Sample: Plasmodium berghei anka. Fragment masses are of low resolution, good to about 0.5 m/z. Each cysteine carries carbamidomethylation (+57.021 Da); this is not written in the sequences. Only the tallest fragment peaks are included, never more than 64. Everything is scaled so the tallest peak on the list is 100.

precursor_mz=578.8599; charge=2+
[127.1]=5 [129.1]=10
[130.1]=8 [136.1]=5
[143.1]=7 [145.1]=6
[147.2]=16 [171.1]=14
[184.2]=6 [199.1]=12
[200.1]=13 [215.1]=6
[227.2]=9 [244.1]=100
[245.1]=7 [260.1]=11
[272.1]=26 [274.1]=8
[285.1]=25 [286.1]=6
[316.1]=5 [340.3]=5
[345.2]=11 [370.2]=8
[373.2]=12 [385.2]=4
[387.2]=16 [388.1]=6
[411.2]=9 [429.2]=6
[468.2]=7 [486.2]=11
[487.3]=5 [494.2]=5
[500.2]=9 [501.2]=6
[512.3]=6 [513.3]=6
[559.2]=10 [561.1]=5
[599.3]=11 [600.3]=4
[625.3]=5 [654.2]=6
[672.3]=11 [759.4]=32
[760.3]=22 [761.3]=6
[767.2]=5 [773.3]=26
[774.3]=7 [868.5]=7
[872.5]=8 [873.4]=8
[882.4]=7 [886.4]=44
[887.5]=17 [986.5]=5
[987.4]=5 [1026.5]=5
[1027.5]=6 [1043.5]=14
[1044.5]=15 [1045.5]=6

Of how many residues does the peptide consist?
Number of residues: 10.

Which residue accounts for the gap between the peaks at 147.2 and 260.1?
Taking the difference yields 112.9, in agreement with leucine or isoleucine (L/I), residue mass 113.1.

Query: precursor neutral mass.
It is 1155.705 Da, since (m/z − 1.00728) × 2 gives that value.

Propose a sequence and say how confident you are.
LGNICLLLLK
Assignment confidence: 99%
Runners-up: nothing close

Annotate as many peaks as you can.
147.2 → y1
260.1 → y2
373.2 → y3
486.2 → y4
599.3 → y5
759.4 → y6
872.5 → y7
986.5 → y8
1043.5 → y9
171.1 → b2
285.1 → b3
129.1 → y1-H2O
1026.5 → y9-NH3
654.2 → b6-NH3
767.2 → b7-NH3
143.1 → a2
370.2 → a4
487.3 → y4 isotope
600.3 → y5 isotope

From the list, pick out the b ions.
b2 and b3.

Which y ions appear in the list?
y1, y2, y3, y4, y5, y6, y7, y8 and y9.